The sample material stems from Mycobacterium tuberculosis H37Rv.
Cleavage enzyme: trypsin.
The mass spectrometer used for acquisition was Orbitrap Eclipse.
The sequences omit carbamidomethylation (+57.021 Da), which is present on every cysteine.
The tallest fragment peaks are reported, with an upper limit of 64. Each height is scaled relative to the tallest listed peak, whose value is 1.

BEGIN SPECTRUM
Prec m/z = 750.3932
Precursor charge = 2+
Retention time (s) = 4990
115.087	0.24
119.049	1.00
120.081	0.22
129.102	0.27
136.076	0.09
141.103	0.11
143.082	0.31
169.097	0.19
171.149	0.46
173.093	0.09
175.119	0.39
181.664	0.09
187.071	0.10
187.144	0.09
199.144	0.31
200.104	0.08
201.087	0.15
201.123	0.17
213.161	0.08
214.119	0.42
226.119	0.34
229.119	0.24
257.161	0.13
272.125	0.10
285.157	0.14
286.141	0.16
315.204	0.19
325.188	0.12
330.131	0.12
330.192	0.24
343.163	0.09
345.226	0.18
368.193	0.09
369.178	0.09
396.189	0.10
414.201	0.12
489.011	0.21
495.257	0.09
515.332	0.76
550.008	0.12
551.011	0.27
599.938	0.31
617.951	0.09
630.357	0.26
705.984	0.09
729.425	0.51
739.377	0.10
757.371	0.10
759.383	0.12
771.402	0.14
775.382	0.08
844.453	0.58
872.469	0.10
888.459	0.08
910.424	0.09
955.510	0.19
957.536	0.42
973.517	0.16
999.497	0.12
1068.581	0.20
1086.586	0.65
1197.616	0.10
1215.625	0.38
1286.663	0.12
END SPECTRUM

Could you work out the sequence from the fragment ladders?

Given a precursor m/z of 750.3932 and a charge of 2+, the neutral mass equals 1498.772 Da.

We read the y series from the C-terminus, starting from water plus a proton (19.018):
y1 175.119: +156.101 = R
y3 345.226: +170.107 = a gap, perhaps A + V, or G + L/I
y5 515.332: +170.106 = a gap, perhaps A + V, or G + L/I
y6 630.357: +115.025 = D
y7 729.425: +99.068 = V
y8 844.453: +115.028 = D
y9 957.536: +113.083 = L/I
y10 1086.586: +129.050 = E
y11 1215.625: +129.039 = E
y12 1286.663: +71.038 = A
Remaining mass between the last y ion and MH+: 213.12 = a gap, perhaps G + R, or N + V

b series from the N-terminal end, starting value H+ (1.007):
b2 143.082: +142.075 = tentatively A + A
b3 214.119: +71.037 = A
b4 285.157: +71.038 = A
b5 414.201: +129.044 = E

Partial sequence: [142.075 Da]AAEELDVD[170.106 Da][170.107 Da]R. L = Leu or Ile.

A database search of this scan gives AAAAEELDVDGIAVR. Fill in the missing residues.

AA accounts for the 142.075 gap (calc. 142.074).
GI accounts for the 170.106 gap (calc. 170.106).
AV accounts for the 170.107 gap (calc. 170.106).
Peptide mass: 1498.763 Da (calculated).

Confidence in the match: 0.99
Annotated peaks: 115.087 a2 | 143.082 b2 | 173.093 int AE-CO | 175.119 y1 | 201.087 int AE | 201.123 int LD-CO | 214.119 b3 | 229.119 int LD | 257.161 y2-NH3 | 272.125 int AAE | 285.157 b4 | 286.141 int DGI | 330.131 int AEE | 343.163 int AAAE | 345.226 y3 | 396.189 b5-H2O | 414.201 b5 | 515.332 y5 | 630.357 y6 | 729.425 y7 | 844.453 y8 | 957.536 y9 | 1068.581 y10-H2O | 1086.586 y10 | 1197.616 y11-H2O | 1215.625 y11 | 1286.663 y12